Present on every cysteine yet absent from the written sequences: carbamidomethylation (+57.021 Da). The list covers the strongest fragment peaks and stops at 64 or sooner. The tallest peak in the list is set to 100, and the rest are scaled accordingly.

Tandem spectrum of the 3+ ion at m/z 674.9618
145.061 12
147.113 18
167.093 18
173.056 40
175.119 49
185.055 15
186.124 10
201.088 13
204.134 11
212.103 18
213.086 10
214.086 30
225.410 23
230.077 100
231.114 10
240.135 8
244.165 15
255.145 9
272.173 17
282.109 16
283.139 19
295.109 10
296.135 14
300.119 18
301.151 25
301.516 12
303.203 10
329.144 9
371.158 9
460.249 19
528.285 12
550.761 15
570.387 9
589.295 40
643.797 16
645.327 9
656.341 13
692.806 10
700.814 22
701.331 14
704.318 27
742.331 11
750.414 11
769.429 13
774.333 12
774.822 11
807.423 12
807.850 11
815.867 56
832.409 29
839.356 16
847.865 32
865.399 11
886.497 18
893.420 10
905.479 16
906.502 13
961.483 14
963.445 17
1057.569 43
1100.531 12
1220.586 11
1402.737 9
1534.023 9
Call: DGGVFM[Oxidation]NADHMKDQ[Deamidated]STPR
Estimated confidence: confident
Mods: oxidation on M6 and deamidation on Q14; Formula: C82H127N25O31S2; Precursor mass error: +3.2 ppm; Explained intensity: 51%; Bond coverage: 14 of 17; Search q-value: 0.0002; Observed mass: 2021.864 Da; Order not shown by the fragments: D1-G2, A8-D9, S15-T16
Assignments: {"b3": 230.077, "y14-CH4SO++": 815.867, "y1": 175.119, "b2": 173.056, "y5": 589.295, "y14++": 847.865, "y7": 832.409, "y6": 704.318, "a4": 301.151, "y12++": 700.814, "y4": 460.249, "y8": 963.445, "y2": 272.173, "y11++": 643.797, "y14-NH3++": 839.356, "y9++": 550.761, "y9": 1100.531, "y13++": 774.333, "a2": 145.061, "y13-CH4SO++": 742.331, "internal FM[Oxidation]": 295.109, "b4": 329.144, "y2-NH3": 255.145}

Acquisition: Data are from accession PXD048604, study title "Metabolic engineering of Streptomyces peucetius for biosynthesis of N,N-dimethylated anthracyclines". In terms of species, the sample is from Streptomyces peucetius subsp. caesius. Cleaved with trypsin. Note that the data were acquired on Q Exactive HF with HCD fragmentation.